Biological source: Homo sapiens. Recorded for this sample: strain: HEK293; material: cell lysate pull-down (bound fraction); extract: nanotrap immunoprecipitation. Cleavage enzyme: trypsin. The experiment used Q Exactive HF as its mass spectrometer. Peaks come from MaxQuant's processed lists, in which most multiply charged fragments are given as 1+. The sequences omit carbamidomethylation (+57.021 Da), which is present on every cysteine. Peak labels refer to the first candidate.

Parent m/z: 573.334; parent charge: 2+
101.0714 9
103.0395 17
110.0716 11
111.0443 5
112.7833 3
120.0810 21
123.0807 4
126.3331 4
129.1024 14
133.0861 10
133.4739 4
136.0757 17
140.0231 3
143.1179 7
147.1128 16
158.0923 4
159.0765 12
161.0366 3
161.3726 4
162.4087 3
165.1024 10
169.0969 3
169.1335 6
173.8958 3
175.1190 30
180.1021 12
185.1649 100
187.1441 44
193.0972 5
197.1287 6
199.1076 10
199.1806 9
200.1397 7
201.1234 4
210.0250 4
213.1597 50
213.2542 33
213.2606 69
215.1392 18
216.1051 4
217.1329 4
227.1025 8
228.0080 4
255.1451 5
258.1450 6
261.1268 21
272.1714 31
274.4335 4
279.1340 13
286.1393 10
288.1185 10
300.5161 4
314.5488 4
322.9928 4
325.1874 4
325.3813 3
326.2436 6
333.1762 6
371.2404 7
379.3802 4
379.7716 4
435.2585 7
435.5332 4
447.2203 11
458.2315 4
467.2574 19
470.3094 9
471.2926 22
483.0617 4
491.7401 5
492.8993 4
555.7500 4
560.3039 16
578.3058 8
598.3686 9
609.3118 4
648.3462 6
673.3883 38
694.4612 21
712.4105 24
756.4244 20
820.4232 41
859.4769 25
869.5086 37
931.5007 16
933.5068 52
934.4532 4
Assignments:
y1: 147.1128
y3: 333.1762
y4: 447.2203
y5: 560.3039
y6: 673.3883
y7: 820.4232
y8: 933.5068
y8²⁺: 467.2574
b2: 213.1597
b3: 326.2436
y1-H2O: 129.1024
y2-H2O: 258.1450
y7-CH4SO: 756.4244
y8-CH4SO: 869.5086
y8-CH4SO²⁺: 435.2585
a2: 185.1649
Best hit: VIIM(ox)ILNGEK [99%]
Mods: oxidation on M4 | Chemical formula: C51H92N12O15S | Monoisotopic mass: 1144.6526 Da | Bonds covered: 7 of 9 | Source protein: Coatomer subunit beta (COPB1, P53618) | Measured neutral mass: 1144.653 Da